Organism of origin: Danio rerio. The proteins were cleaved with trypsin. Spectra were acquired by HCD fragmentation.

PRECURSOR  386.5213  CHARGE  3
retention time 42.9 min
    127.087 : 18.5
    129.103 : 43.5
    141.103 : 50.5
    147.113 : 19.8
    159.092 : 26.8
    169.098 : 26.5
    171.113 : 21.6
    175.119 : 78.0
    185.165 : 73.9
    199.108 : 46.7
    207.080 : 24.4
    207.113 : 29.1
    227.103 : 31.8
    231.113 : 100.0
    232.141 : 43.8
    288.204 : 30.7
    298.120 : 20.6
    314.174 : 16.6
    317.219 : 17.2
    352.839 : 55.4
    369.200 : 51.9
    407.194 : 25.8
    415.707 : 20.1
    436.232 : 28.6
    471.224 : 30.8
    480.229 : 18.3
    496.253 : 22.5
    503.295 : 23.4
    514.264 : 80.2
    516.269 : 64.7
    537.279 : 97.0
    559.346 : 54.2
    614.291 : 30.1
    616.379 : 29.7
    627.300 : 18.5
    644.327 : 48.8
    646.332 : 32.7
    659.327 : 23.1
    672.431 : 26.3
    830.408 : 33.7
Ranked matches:
1. TPEWQFHGR (99%)
Chemical formula: C53H72N16O14; Theoretical neutral mass: 1156.5414 Da; Error: +0.6 ppm; Intensity explained: 38%; Protein: Uncharacterized protein isoform X1 (si:ch211-244b2.4, A0AC58J6K4); Order not shown by the fragments: none
Matched peaks: 159.09 -> W immonium, 171.11 -> a2, 175.12 -> y1, 199.11 -> b2, 232.14 -> y2, 352.84 -> y8^3+, 369.20 -> y3, 407.19 -> y6-NH3^2+, 415.71 -> y6^2+, 471.22 -> y7-H2O^2+, 480.23 -> y7^2+, 516.27 -> y4, 627.30 -> y5-NH3, 644.33 -> y5, 830.41 -> y6